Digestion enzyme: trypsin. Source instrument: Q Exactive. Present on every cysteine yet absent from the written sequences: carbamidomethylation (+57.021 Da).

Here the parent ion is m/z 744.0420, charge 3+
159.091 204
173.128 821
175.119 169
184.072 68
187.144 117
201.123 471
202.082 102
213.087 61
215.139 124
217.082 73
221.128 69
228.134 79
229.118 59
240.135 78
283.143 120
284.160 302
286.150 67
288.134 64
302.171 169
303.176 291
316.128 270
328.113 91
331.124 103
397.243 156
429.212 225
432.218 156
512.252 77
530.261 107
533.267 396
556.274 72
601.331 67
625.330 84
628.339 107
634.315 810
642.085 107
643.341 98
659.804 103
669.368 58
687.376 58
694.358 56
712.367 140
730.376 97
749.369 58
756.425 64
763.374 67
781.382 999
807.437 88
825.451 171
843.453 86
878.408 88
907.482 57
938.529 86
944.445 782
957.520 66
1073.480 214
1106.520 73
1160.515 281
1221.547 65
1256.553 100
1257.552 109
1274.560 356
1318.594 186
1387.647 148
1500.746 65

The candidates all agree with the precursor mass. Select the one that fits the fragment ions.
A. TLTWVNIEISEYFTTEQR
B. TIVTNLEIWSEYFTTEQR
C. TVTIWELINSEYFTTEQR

Answer: C
Looking at matched b and y ions, we get 12 for A, 10 for B and 17 for C.

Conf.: firm
Assigned peaks: immonium W at 159.091; a2 at 173.128; y1 at 175.119; internal NS-H2O at 184.072; internal TI-CO at 187.144; b2 at 201.123; internal NS at 202.082; internal TI at 215.139; internal SE at 217.082; internal IN at 228.134; b3-H2O at 284.160; y2-NH3 at 286.150; internal WE-CO at 288.134; b3 at 302.171; y2 at 303.176; internal WE at 316.128; internal NSE at 331.124; b4-H2O at 397.243; internal IWE at 429.212; y3 at 432.218; internal TIWE at 530.261; y4 at 533.267; b5 at 601.331; y5 at 634.315; b6-H2O at 712.367; b6 at 730.376; y6-H2O at 763.374; y6 at 781.382; b7-H2O at 825.451; b7 at 843.453; b8-H2O at 938.529; y7 at 944.445; y8 at 1073.480; y9 at 1160.515; y10-H2O at 1256.553; y10-H2O iso1 at 1257.552; y10 at 1274.560; y11 at 1387.647; y12 at 1500.746